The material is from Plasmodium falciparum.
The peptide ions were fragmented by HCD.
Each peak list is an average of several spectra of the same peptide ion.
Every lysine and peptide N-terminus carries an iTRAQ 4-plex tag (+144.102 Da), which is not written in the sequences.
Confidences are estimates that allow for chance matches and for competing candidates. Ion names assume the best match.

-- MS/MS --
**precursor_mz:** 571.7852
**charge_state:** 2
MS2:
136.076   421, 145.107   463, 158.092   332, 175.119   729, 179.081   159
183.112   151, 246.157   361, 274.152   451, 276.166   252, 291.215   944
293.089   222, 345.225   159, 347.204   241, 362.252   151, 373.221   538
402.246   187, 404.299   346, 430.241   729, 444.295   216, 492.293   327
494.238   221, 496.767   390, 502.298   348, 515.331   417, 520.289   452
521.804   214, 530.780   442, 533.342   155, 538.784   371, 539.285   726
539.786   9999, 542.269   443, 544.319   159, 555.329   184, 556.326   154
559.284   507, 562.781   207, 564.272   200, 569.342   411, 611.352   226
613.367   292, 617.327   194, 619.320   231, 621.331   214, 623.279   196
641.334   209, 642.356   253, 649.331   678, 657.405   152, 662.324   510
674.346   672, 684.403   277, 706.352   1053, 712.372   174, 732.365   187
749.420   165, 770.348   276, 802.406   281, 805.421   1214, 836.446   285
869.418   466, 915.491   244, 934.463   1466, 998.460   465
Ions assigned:
- y1, 175.12
- y2, 276.17
- y3, 347.20
- y4, 494.24
- y5, 623.28
- y6, 770.35
- y7, 869.42
- b1, 274.15
- b2, 373.22
- b3, 520.29
- b4, 649.33
- y1-NH3, 158.09
- y4-CH4SO, 430.24
- y5-CH4SO, 559.28
- y6-CH4SO, 706.35
- y7-CH4SO, 805.42
- b5-CH4SO, 732.37
- a1, 246.16
- a2, 345.23
- a3, 492.29
- a4, 621.33
- p-CH4SO²⁺, 539.79
- p-H2O²⁺, 562.78
- tag ion, 145.11
Sequences that fit:
1. EVFEM[Oxidation]ATR, probability 99%
Modifications: oxidation on M5
Chemical formula: C46[13C]3H79N12[15N]O16S
Monoisotopic mass: 1141.5559 Da
Bond coverage: 7 of 7
Order taken from the database: none